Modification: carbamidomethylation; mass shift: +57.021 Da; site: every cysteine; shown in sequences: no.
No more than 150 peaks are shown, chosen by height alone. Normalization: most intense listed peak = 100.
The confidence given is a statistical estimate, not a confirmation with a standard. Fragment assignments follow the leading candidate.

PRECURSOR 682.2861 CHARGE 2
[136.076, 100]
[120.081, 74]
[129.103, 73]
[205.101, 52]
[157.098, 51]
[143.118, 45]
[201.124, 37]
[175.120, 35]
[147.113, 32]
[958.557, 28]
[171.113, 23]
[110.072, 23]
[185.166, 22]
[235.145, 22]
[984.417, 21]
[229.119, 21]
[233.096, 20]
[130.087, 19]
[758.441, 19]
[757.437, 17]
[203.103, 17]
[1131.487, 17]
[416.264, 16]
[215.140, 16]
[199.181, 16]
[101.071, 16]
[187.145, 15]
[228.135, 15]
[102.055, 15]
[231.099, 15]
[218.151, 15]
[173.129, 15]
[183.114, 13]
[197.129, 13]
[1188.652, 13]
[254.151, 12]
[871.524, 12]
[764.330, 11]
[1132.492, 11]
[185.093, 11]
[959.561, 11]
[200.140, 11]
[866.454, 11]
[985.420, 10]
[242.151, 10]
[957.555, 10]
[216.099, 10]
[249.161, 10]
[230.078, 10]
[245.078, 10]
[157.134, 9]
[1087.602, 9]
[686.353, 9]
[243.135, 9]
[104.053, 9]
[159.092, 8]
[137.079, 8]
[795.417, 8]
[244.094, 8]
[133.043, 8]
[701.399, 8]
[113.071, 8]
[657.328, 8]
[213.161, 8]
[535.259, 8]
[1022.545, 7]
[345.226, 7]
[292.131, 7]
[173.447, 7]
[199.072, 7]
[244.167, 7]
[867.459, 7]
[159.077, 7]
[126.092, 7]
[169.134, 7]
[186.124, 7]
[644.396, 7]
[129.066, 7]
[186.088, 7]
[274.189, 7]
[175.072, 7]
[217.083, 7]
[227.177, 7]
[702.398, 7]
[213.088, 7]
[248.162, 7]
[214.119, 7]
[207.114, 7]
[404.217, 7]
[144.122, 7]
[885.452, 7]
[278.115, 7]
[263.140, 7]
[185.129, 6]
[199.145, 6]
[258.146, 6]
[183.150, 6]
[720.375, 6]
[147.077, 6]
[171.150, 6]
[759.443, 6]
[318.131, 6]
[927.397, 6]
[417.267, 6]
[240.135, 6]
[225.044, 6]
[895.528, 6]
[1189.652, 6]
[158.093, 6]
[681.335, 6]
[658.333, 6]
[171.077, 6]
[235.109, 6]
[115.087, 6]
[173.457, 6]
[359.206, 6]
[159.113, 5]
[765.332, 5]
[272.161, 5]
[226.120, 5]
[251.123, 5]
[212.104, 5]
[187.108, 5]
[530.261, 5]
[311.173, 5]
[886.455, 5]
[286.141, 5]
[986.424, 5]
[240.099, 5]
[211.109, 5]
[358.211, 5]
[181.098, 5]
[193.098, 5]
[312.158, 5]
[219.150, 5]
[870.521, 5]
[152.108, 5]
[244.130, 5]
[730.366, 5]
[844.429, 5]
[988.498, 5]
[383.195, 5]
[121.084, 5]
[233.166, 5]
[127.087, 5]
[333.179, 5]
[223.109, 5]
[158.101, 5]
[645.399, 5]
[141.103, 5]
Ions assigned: 104.053 is M immonium, 120.081 is F immonium, 121.084 is F immonium isotope, 129.103 is y1-H2O, 130.087 is y1-NH3, 136.076 is Y immonium, 137.079 is Y immonium isotope, 147.113 is y1, 200.140 is y2-H2O, 201.124 is y2-NH3, 205.101 is a2, 218.151 is y2, 233.096 is b2, 333.179 is y3, 404.217 is y4, 535.259 is y5, 764.330 is y7, 765.332 is y7 isotope, 927.397 is y8, 984.417 is y9, 985.420 is y9 isotope, 986.424 is y9 2nd isotope, 1131.487 is y10, 1132.492 is y10 isotope
Best candidate: TMFGYNDMADAK
Est. probability: 0.99
Error: -0.6 ppm | Matched intensity: 32% | Cleavages seen: 9 of 11 | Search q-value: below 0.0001 | Order not fixed by the main ion series: T1-M2, N6-D7

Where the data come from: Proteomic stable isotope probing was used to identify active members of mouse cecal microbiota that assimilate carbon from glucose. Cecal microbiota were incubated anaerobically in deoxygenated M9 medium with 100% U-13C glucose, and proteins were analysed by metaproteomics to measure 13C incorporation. Sample details: organism: mouse cecal microbiota; treatment: 100% U-13C glucose labelling; medium: deoxygenated M9 medium with 0.3 g/L sodium thioglycolate; setting: anaerobic incubation. The protein sample was treated with trypsin for digestion. Acquisition details: instrument Orbitrap Fusion Lumos, fragmentation HCD.